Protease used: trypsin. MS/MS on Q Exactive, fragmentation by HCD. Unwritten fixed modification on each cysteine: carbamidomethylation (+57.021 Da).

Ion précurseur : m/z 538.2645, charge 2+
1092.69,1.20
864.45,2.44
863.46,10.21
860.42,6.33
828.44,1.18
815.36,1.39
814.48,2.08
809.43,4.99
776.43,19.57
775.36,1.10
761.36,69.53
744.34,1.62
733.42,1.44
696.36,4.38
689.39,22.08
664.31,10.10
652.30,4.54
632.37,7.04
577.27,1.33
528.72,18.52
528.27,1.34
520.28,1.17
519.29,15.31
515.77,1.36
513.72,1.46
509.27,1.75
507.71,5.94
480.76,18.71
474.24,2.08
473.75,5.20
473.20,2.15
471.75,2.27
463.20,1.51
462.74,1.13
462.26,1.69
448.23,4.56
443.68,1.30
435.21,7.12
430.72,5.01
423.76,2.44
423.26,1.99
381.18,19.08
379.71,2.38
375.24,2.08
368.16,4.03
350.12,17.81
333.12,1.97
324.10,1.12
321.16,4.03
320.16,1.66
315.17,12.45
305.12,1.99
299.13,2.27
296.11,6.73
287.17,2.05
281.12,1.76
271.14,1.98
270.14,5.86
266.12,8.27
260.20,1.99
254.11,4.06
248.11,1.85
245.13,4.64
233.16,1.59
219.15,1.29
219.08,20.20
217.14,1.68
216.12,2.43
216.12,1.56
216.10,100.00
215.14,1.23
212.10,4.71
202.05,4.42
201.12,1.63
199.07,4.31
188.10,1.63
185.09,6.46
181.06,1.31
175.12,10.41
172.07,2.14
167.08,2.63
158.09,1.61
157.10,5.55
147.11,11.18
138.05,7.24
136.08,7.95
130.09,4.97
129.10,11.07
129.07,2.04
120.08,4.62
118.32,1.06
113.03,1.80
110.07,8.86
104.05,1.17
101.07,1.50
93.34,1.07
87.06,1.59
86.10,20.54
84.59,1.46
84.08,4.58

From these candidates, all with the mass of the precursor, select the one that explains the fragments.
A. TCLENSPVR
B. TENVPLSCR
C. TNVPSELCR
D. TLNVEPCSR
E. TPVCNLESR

C.

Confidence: 99%
Fragment ions:
- 175.12: y1+
- 448.23: y3+
- 577.27: y4+
- 664.31: y5+
- 761.36: y6+
- 381.18: y6++
- 860.42: y7+
- 430.72: y7++
- 216.10: b2+
- 315.17: b3+
- 158.09: y1-NH3+
- 744.34: y6-NH3+
- 199.07: b2-NH3+
- 188.10: a2+
- 287.17: a3+
- 157.10: internal PS-CO
- 167.08: internal PS-H2O
- 185.09: internal PS
- 86.10: L/I immonium
- 87.06: N immonium
Probable co-eluting peptide: GGPSSGLGSSLR [z=2] - b3+ 212.10, b4+ 299.13, y3+ 375.24, y5+ 519.29, y6+ 632.37, y7+ 689.39, y8+ 776.43, y9+ 863.46